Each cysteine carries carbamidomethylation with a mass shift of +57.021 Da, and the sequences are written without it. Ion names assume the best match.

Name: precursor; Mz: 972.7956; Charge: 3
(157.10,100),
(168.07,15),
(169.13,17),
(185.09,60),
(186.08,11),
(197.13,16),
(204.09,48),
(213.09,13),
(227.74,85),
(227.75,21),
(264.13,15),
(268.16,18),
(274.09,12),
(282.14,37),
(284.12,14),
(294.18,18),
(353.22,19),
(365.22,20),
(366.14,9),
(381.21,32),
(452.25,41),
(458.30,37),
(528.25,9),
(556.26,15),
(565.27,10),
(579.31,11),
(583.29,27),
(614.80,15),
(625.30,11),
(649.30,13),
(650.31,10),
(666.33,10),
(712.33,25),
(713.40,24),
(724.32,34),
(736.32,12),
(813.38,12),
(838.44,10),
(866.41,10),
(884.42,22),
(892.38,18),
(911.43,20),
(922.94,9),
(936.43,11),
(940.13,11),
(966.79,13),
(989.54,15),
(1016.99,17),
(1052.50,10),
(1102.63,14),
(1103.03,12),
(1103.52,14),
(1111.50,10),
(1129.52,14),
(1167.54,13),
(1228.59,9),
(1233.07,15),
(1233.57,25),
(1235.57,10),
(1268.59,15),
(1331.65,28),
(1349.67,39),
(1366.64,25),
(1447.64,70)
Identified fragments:
ion	m/z
y4	458.30
y5 +S(ph)	625.30
y8 +HSS	936.43
y11 +ALD	1235.57
y13 +PD	1447.64
y13^2	724.32
y18^2	922.94
y20^2 +ST	1016.99
y21^2 +A	1052.50
y23^2 +ET	1167.54
y24^2 +M	1233.07
y25^2 +A	1268.59
y27^2 +PV	1366.64
y27^3	911.43
b2 +SP	185.09
b3 +P	282.14
b4 +V	381.21
b5 +A	452.25
b6 +M	583.29
b7 +E	712.33
b8 +T	813.38
b9 +A	884.42
b12 +STG	1129.52
b13 +V	1228.59
b23^2	1103.03
y8-H3PO4	838.44
y13-H3PO4	1349.67
b3-H2O	264.13
b6-H2O	565.27
b9-H2O	866.41
b12-H2O	1111.50
a2	157.10
a4	353.22
parent-H3PO4^3	940.13
parent-H2O^3	966.79
int. PV-CO	169.13
int. PV	197.13
int. PD	213.09
int. PVA	268.16
int. PDA	284.12
int. PPV	294.18
int. PPVA	365.22
int. PVAME	528.25
int. PDALDH	649.30
y24^2 isotope	1233.57
Top hit: SPPVAMETASTGVAAVPDALDHSSS(ph)PTLK - 80% or SPPVAMETASTGVAAVPDALDHS(ph)SSPTLK - 15%
The site of the modification is ambiguous.

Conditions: The peptides result from digestion with trypsin. Fragmentation by HCD.